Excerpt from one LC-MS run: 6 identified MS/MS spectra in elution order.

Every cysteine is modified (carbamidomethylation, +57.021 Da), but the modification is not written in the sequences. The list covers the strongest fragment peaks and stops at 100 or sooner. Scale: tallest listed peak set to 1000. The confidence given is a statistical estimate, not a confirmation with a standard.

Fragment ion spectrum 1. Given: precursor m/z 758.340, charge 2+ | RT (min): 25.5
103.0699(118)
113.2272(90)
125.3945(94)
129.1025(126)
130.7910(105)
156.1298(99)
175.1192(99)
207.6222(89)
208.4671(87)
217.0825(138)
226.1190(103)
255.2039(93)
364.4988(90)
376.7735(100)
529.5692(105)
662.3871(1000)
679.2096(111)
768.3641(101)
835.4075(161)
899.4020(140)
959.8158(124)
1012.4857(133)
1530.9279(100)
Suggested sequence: SEGETIMSSSM(+15.99)GKR
Probability: 85%
Bonds covered: 5 of 13; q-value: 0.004
Identified fragments: 835.4075 -> y8-CH4SO, 899.4020 -> y8, 217.0825 -> b2, 1012.4857 -> y9, 768.3641 -> y7, 175.1192 -> y1

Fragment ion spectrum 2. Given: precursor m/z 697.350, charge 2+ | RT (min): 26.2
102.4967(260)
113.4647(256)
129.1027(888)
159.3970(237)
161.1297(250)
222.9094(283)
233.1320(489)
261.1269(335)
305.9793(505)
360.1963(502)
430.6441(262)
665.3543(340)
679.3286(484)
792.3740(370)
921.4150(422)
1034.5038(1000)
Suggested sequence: M(+15.99)LVIEQCKNSR
Probability: 90%
Bonds covered: 4 of 10; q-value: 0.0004
Identified fragments: 1034.5038 -> y8, 360.1963 -> b3, 233.1320 -> a2, 921.4150 -> y7, 792.3740 -> y6, 665.3543 -> precursor-CH4SO²⁺, 261.1269 -> b2

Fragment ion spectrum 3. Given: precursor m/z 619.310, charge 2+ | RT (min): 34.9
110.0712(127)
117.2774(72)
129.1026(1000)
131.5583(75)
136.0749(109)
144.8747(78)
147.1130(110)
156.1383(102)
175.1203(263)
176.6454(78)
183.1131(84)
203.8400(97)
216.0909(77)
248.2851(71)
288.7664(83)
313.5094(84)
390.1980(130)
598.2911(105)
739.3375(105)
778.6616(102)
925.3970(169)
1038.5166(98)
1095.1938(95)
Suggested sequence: KAIADWYNEK
Probability: 90%
Bonds covered: 4 of 9; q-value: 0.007
Identified fragments: 129.1026 -> y1-H2O, 925.3970 -> y7, 390.1980 -> y3, 147.1130 -> y1, 136.0749 -> Y immonium, 739.3375 -> y5, 183.1131 -> b2-NH3

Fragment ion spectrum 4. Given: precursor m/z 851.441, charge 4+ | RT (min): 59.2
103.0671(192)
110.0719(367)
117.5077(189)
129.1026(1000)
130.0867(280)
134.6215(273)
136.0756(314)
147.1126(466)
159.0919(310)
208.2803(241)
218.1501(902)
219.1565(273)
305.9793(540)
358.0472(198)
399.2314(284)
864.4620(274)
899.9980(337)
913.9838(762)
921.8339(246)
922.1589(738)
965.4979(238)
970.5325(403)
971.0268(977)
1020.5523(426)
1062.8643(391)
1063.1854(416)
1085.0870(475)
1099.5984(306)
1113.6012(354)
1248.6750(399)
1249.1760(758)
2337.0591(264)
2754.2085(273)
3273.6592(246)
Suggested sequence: LERPVIYIDQTRENVLVETLNHEMYEAK
Probability: 90%
Bonds covered: 8 of 27; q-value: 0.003
Identified fragments: 129.1026 -> y1-H2O, 218.1501 -> y2, 913.9838 -> b15²⁺, 1249.1760 -> b21²⁺ 13C, 147.1126 -> y1, 970.5325 -> b16²⁺, 1248.6750 -> b21²⁺, 110.0719 -> H immonium, 136.0756 -> Y immonium, 1099.5984 -> b9, 399.2314 -> b3, 130.0867 -> y1-NH3, 864.4620 -> b14²⁺

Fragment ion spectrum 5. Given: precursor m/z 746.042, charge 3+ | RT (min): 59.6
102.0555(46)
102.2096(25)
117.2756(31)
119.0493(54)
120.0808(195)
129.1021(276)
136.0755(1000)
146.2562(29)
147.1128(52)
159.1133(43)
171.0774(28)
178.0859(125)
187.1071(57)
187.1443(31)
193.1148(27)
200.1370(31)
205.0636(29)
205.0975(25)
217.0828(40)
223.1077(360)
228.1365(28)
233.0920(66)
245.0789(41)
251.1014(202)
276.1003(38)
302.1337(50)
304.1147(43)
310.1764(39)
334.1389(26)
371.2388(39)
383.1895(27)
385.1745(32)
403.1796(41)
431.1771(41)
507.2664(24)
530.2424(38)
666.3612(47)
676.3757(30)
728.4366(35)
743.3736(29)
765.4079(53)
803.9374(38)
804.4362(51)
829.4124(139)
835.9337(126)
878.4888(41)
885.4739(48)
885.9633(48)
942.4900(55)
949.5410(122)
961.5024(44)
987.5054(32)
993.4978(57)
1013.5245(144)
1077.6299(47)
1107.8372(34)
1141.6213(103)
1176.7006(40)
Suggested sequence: YSTDVSVDEVKALASLM(+15.99)TYK
Probability: 90%
Bonds covered: 9 of 19; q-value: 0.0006
Identified fragments: 136.0755 -> Y immonium, 223.1077 -> a2, 129.1021 -> y1-H2O, 251.1014 -> b2, 1013.5245 -> y9, 829.4124 -> y7, 835.9337 -> y15²⁺, 1141.6213 -> y10, 233.0920 -> b2-H2O, 993.4978 -> y18²⁺, 187.1071 -> int. VS, 942.4900 -> y8, 765.4079 -> y7-CH4SO, 147.1128 -> y1, 804.4362 -> y15-CH4SO²⁺ 13C, 302.1337 -> int. DVS, 885.4739 -> y16²⁺, 1077.6299 -> y10-CH4SO, 102.0555 -> E immonium, 961.5024 -> y18-CH4SO²⁺, 159.1133 -> int. VS-CO, 304.1147 -> int. STD, 403.1796 -> int. STDV, 431.1771 -> int. SVDE, 878.4888 -> y8-CH4SO, 217.0828 -> int. TD, 1176.7006 -> y11-CH4SO, 310.1764 -> y2, 803.9374 -> y15-CH4SO²⁺, 200.1370 -> int. KA, 676.3757 -> y12-H2O²⁺, 334.1389 -> b3-H2O, 507.2664 -> y9²⁺

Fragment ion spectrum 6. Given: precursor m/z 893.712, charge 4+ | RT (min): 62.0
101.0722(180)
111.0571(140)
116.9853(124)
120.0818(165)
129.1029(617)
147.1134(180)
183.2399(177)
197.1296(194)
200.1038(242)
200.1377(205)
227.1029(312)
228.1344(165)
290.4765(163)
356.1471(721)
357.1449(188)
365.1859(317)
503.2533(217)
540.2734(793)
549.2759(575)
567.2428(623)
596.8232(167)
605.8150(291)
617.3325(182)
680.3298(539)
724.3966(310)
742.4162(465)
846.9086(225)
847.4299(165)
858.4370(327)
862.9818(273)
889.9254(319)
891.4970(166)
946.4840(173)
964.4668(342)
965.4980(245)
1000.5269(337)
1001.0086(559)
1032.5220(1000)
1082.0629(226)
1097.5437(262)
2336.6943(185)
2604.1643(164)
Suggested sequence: QSKPVTTPEEIAQVATISANGDKEIGNIISDAM(+15.99)K
Probability: 90%
Bonds covered: 12 of 33; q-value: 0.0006
Identified fragments: 1032.5220 -> y20²⁺, 540.2734 -> b10-H2O²⁺, 356.1471 -> int. PEE, 567.2428 -> y5, 129.1029 -> y1-H2O, 549.2759 -> b10²⁺, 680.3298 -> y6, 742.4162 -> b7, 964.4668 -> y9, 889.9254 -> y17²⁺, 365.1859 -> y3, 227.1029 -> int. PE, 724.3966 -> b7-H2O, 605.8150 -> b11²⁺, 1097.5437 -> b10, 200.1038 -> int. AQ, 1082.0629 -> y21²⁺, 200.1377 -> int. QV-CO, 197.1296 -> int. PV, 147.1134 -> y1, 101.0722 -> a1, 946.4840 -> y18²⁺, 596.8232 -> b11-H2O²⁺, 228.1344 -> int. QV

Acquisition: Organism(s): Homo sapiens. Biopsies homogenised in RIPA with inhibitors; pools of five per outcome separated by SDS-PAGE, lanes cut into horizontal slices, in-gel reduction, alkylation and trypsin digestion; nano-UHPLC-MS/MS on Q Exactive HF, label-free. Recorded for this sample: run type: fraction series; material: kidney cortex biopsy, pooled; fraction: gel slice 12. Digestion enzyme: trypsin. Run on Q Exactive HF.